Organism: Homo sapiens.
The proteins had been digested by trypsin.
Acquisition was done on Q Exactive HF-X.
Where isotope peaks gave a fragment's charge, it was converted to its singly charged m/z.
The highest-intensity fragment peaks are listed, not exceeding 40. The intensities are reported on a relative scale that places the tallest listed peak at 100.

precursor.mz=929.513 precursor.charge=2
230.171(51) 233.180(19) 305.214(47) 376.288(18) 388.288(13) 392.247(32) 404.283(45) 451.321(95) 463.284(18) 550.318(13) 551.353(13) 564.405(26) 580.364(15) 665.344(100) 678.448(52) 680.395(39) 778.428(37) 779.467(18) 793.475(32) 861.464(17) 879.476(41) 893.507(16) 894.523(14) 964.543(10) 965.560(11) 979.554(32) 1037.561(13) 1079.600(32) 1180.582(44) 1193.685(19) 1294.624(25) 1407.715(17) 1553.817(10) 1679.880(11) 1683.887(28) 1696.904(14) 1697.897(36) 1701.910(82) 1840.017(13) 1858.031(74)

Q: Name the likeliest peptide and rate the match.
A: [+304.2071]-SASDLTWDNLK[+304.2071] - 99%

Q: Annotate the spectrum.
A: cleaved tag = 305.214; b1 = 392.247; y1 = 451.321; b2 = 463.284; b3 = 550.318; y2 = 564.405; b4 = 665.344; y3 = 678.448; b5 = 778.428; y4 = 793.475; b6-H2O = 861.464; b6 = 879.476; y5 = 979.554; b8 = 1180.582; y7 = 1193.685; b9 = 1294.624; b10 = 1407.715; precursor = 1858.031